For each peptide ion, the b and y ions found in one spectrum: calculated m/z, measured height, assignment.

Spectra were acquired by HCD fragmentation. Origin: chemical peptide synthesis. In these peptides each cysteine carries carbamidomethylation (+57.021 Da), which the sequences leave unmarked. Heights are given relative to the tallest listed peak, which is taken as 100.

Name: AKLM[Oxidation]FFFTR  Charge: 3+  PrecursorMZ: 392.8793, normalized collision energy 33
175.119   50 y1, 200.139   7 b2, 276.167   25 y2, 313.223   5 b3, 423.235   100 y3
460.259   12 b4, 570.303   23 y4, 607.327   9 b5, 717.372   9 y5

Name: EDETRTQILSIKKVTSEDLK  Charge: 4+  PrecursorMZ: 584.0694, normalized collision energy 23
147.113   25 y1, 245.077   10 b2, 260.197   100 y2, 396.211   3 y7^2, 416.578   4 y11^3
430.691   8 b7^2, 454.273   16 y12^3, 460.258   5 y8^2, 487.233   7 b8^2, 491.968   4 y13^3
524.306   6 y9^2, 547.977   4 b14^3, 568.336   3 y15^3, 580.848   6 y10^2, 591.298   6 y5
620.370   8 y16^3, 624.364   66 y11^2, 654.053   20 y17^3, 680.906   53 y12^2, 692.027   84 b18^3
697.067   45 y18^3, 735.409   16 y19^3, 737.448   20 y13^2, 801.477   4 y14^2, 860.374   6 b7
973.458   4 b8

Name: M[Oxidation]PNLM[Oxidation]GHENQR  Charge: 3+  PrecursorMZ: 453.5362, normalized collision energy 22
175.119   1 y1, 245.095   8 b2, 303.178   1 y2, 342.165   4 y5^2, 359.138   1 b3
370.675   65 y6^2, 407.173   7 b7^2, 444.193   24 y7^2, 471.694   3 b8^2, 472.222   3 b4
500.735   18 y8^2, 546.263   16 y4, 557.757   49 y9^2, 606.283   100 y10^2, 740.343   3 y6

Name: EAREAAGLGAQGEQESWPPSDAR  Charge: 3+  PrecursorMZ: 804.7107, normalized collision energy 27
246.156   4 y2, 321.664   41 y6^2, 545.268   13 y5, 556.278   5 b12^2, 557.268   7 b5
628.305   5 b6, 642.321   100 y6, 685.326   6 b7, 749.350   18 b15^2, 798.410   30 b8
828.400   15 y7, 855.432   9 b9, 915.432   12 y8, 926.469   7 b10, 1044.474   11 y9
1111.549   5 b12, 1172.533   6 y10, 1240.592   6 b13, 1770.804   6 b17

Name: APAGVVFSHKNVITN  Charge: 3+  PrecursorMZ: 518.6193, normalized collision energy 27
133.061   64 y1, 169.097   55 b2, 234.108   84 y2, 240.134   13 b3, 297.156   6 b4
347.193   7 y3, 396.224   10 b5, 413.233   5 y7^2, 433.730   1 b9^2, 456.749   4 y8^2
497.777   2 b10^2, 530.283   7 y9^2, 554.799   11 b11^2, 560.304   2 y5, 579.817   12 y10^2
604.333   22 b12^2, 629.351   5 y11^2, 642.361   2 b7, 657.862   40 y12^2, 660.875   22 b13^2
688.399   6 y6, 693.380   100 y13^2, 711.399   11 b14^2, 729.393   1 b8, 741.907   22 y14^2
825.458   4 y7, 866.452   1 b9, 912.490   4 y8, 994.547   1 b10, 1059.558   4 y9
1158.627   2 y10, 1207.658   1 b12

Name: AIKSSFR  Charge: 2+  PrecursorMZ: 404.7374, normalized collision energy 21
175.119   5 y1, 185.128   23 b2, 312.677   100 y5^2, 313.223   2 b3, 322.187   2 y2
369.219   21 y6^2, 400.255   6 b4, 409.219   11 y3, 496.251   80 y4, 624.346   98 y5

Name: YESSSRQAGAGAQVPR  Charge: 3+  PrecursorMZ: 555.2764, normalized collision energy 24
175.119   1 y1, 250.153   1 y4^2, 272.172   2 y2, 285.672   1 y5^2, 293.113   20 b2
314.182   1 y6^2, 349.701   1 y7^2, 371.240   2 y3, 378.212   1 y8^2, 380.145   2 b3
413.730   1 y9^2, 419.688   1 b7^2, 455.207   2 b8^2, 483.717   2 b9^2, 499.299   4 y4
519.236   3 b10^2, 547.747   2 b11^2, 570.336   2 y5, 583.265   1 b12^2, 599.326   3 y12^2
627.357   7 y6, 642.842   9 y13^2, 647.295   1 b13^2, 686.358   100 y14^2, 696.829   1 b14^2
698.394   2 y7, 710.310   1 b6, 745.355   1 b15^2, 750.879   14 y15^2, 755.416   4 y8
826.453   1 y9, 838.369   1 b7, 909.406   1 b8, 966.428   1 b9, 1037.465   1 b10
1094.486   1 b11